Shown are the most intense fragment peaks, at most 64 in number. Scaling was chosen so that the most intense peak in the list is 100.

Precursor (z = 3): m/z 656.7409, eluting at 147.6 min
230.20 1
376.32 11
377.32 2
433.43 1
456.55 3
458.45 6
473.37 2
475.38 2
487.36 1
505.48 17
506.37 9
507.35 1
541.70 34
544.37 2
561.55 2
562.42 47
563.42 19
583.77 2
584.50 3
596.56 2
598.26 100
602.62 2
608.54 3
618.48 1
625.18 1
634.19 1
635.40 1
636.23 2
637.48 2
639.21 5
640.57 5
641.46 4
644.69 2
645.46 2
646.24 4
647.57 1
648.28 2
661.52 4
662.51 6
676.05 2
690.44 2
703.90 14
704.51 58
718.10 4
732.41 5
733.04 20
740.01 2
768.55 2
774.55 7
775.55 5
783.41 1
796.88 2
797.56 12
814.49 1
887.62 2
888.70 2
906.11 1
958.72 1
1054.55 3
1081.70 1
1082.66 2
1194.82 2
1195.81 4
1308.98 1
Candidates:
  (tmt)-RPNGVSAVALLVGEK(tmt) (99%)
Modifications: a TMT 6/10/11-plex tag on the N-terminus and a TMT 6/10/11-plex tag on K15; Error: +3.8 ppm; Share of listed intensity explained: 57%; Cleavages seen: 9 of 14; Taxon: Homo sapiens
Explained peaks:
230.20 1 ?
376.32 11 y(1)
377.32 2 ?
433.43 1 ?
456.55 3 b(7)²⁺
458.45 6 ?
473.37 2 ?
475.38 2 ?
487.36 1 ?
505.48 17 y(2)
506.37 9 ?
507.35 1 ?
541.70 34 b(9)²⁺
544.37 2 ?
561.55 2 ?
562.42 47 y(3)
563.42 19 y(3)+i
583.77 2 ?
584.50 3 ?
596.56 2 ?
598.26 100 b(10)²⁺
602.62 2 ?
608.54 3 y(10)²⁺
618.48 1 ?
625.18 1 ?
634.19 1 ?
635.40 1 ?
636.23 2 ?
637.48 2 b(4)-NH3
639.21 5 ?
640.57 5 ?
641.46 4 ?
644.69 2 ?
645.46 2 ?
646.24 4 ?
647.57 1 ?
648.28 2 ?
661.52 4 y(4)
662.51 6 ?
676.05 2 ?
690.44 2 ?
703.90 14 b(12)²⁺
704.51 58 ?
718.10 4 ?
732.41 5 b(13)²⁺
733.04 20 ?
740.01 2 ?
768.55 2 ?
774.55 7 y(5)
775.55 5 ?
783.41 1 ?
796.88 2 ?
797.56 12 ?
814.49 1 ?
887.62 2 ?
888.70 2 ?
906.11 1 ?
958.72 1 y(7)
1054.55 3 ?
1081.70 1 b(9)
1082.66 2 ?
1194.82 2 b(10)
1195.81 4 ?
1308.98 1 ?

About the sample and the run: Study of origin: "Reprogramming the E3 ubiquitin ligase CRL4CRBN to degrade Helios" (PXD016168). The origin of the sample is Homo sapiens. The study develops small-molecule molecular glues that reprogram the CRL4-CRBN E3 ligase to degrade the Treg transcription factor Helios. Global proteomics in Jurkat cells treated with DMSO (triplicate) or 1 µM of compound ALV1 or ALV2 for 4 hours assesses degradation selectivity, with all conditions multiplexed in one TMT 11-plex pool analysed as 24 fractions. The sample: run type: fraction series; strain: Jurkat; material: cells; health: T-cell acute lymphoblastic leukemia cell line; time: 4 hours; tmt channels: vehicle (DMSO) x3, ALV1 1 µM, ALV2 1 µM; fraction: 19. The proteins had been digested by trypsin. MS2 spectra: CID, acquired on Orbitrap Fusion Lumos. Fragment m/z values are accurate only to about 0.5.